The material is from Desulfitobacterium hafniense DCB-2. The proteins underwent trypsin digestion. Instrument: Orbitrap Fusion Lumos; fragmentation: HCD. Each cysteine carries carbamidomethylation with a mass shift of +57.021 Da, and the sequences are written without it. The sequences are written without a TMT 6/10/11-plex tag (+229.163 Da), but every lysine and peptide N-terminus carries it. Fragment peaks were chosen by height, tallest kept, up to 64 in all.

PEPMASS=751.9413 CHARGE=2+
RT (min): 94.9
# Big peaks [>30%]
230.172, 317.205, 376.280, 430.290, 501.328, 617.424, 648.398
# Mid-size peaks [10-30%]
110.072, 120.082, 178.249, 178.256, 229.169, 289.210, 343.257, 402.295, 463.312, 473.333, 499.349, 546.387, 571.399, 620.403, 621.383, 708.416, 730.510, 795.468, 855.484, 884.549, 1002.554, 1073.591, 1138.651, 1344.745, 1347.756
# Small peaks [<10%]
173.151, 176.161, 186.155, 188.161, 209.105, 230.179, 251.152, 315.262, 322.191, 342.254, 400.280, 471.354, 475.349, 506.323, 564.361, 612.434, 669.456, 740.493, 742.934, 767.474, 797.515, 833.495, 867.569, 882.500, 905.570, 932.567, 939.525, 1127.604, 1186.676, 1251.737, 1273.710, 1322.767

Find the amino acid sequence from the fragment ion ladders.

The neutral mass of the precursor (m/z 751.9413, 2+) is 1501.868 Da.

y ladder as read from the C-terminus, with water plus a proton (19.018) as the base:
y1 376.280: +357.262 = K(+229.16)
y2 463.312: +87.032 = S
y3 564.361: +101.049 = T
y4 621.383: +57.022 = G
y5 708.416: +87.033 = S
y6 855.484: +147.068 = F
y7 1002.554: +147.070 = F
y8 1073.591: +71.037 = A
y9 1186.676: +113.085 = L/I
Spacing between the final y ion and MH+: 316.20 = S with the terminal +229.16

b ions read from the N-terminal end; the starting point is a proton (1.007):
b1 317.205: +316.198 = S with the terminal +229.16
b2 430.290: +113.085 = L/I
b3 501.328: +71.038 = A
b4 648.398: +147.070 = F
b5 795.468: +147.070 = F
b6 882.500: +87.032 = S
b7 939.525: +57.025 = G
b9 1127.604: +188.079 = a gap that fits G + M, or S + T (order open)
Difference between MH+ less water and the last b ion: 357.26 = K(+229.16)

The peptide assignment is SLAFFSGTSK, for which the calculated mass is 1501.855 Da. The ladders do not distinguish L from I.

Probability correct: 0.99
Peak labels: 120.082 (imm. F); 230.172 (cleaved tag); 289.210 (a1); 317.205 (b1); 376.280 (y1); 402.295 (a2); 430.290 (b2); 463.312 (y2); 473.333 (a3); 501.328 (b3); 564.361 (y3); 620.403 (a4); 621.383 (y4); 648.398 (b4); 708.416 (y5); 742.934 (p-H2O^2); 767.474 (a5); 795.468 (b5); 855.484 (y6); 882.500 (b6); 939.525 (b7); 1002.554 (y7); 1073.591 (y8); 1127.604 (b9); 1186.676 (y9)